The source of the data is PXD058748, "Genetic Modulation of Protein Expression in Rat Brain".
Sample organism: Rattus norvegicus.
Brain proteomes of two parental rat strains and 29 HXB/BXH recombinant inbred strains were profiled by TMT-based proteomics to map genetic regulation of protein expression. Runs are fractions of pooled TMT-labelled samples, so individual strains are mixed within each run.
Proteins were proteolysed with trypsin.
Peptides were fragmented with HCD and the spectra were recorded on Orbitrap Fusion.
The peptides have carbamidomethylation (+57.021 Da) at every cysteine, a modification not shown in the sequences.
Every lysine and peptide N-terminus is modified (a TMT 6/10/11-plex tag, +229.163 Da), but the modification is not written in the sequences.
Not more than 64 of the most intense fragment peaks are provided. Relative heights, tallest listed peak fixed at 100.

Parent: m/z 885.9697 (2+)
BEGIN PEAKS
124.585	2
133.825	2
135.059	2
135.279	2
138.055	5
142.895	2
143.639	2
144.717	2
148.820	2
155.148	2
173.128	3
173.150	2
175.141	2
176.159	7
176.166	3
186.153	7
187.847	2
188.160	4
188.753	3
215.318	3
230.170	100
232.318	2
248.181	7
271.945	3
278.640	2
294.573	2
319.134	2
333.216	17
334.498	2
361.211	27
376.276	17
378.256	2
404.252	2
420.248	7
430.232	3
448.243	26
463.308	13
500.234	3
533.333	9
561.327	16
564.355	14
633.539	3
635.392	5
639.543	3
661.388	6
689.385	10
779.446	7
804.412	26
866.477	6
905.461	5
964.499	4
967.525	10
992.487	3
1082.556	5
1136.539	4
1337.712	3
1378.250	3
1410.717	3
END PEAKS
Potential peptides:
1) MSLQDTSGSATSK	confident
Modifications: only the fixed ones | Error: +0.8 ppm | Intensity explained: 78% | Bonds covered: 11 of 12 | Protein: Microtubule-associated protein 2 (Map2, P15146) | Taxon: Rattus norvegicus
What each peak is:
m/z 230.170: intact tag
m/z 333.216: a1
m/z 361.211: b1
m/z 376.276: y1
m/z 420.248: a2
m/z 430.232: b2-H2O
m/z 448.243: b2
m/z 463.308: y2
m/z 533.333: a3
m/z 561.327: b3
m/z 564.355: y3
m/z 635.392: y4
m/z 661.388: a4
m/z 689.385: b4
m/z 779.446: y6
m/z 804.412: b5
m/z 866.477: y7
m/z 905.461: b6
m/z 964.499: a7
m/z 967.525: y8
m/z 992.487: b7
m/z 1082.556: y9
m/z 1136.539: b9
m/z 1410.717: y12